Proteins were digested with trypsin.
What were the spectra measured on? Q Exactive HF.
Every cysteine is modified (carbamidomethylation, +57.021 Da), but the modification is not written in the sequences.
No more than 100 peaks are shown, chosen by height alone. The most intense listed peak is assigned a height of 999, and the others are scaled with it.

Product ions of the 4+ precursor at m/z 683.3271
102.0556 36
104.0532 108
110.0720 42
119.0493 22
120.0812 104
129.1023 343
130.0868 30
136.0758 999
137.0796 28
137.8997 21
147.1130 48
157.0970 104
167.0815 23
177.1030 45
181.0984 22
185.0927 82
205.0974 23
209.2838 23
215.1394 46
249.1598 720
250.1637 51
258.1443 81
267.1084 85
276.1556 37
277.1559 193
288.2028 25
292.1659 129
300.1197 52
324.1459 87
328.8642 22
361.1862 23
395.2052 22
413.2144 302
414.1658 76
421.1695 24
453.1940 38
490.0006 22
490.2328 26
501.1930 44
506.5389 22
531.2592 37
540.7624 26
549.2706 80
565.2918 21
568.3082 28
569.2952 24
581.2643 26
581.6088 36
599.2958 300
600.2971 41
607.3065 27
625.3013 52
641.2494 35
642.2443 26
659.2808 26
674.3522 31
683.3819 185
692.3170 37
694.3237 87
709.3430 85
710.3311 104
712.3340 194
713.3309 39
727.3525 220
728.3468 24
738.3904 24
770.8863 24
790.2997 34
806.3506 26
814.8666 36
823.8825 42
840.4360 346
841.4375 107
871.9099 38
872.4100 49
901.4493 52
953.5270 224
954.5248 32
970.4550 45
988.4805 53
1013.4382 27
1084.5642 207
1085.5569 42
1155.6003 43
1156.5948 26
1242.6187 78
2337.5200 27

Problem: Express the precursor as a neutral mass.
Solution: It is 2729.279 Da, since (m/z − 1.00728) × 4 gives that value.

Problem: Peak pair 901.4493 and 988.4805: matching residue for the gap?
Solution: The two peaks differ by 87.0312; this matches serine (S), residue mass 87.0320.

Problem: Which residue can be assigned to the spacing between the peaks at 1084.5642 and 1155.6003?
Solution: The observed gap, 71.0361, agrees with the residue mass of alanine (A), 71.0371.

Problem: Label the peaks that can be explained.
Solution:
ion	m/z
y1	147.11
y2	276.16
y3	413.21
y4	599.30
y5	727.35
y6	840.44
y7	953.53
y8	1084.56
y9	1155.60
y10	1242.62
y15 2+	871.91
y15 3+	581.61
b2	277.16
b4	568.31
b7	901.45
b8	988.48
b15 2+	823.88
y1-H2O	129.10
y1-NH3	130.09
y2-H2O	258.14
y3-H2O	395.21
y5-H2O	709.34
y5-NH3	710.33
y9-H2O 2+	569.30
b8-H2O	970.46
b12-H2O 2+	692.32
b15-H2O 2+	814.87
a2	249.16
int. SP-CO	157.10
int. SP-H2O	167.08
int. GF-CO	177.10
int. SP	185.09
int. GF	205.10
int. HE	267.11
int. YK	292.17
int. PSD	300.12
int. WH	324.15
int. PSDN	414.17
int. GFES	421.17
int. PSDNS	501.19
int. LQWH	565.29
imm. E	102.06
imm. M	104.05
imm. H	110.07
imm. F	120.08
imm. Y	136.08
imm. Y 13C	137.08
a2 13C	250.16
y4 13C	600.30
y6 13C	841.44
y15 2+ 13C	872.41
y7 13C	954.52
y9 13C	1156.59

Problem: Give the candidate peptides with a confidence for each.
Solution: YIYKGFESPSDNSSAMLLQWHEK - 99%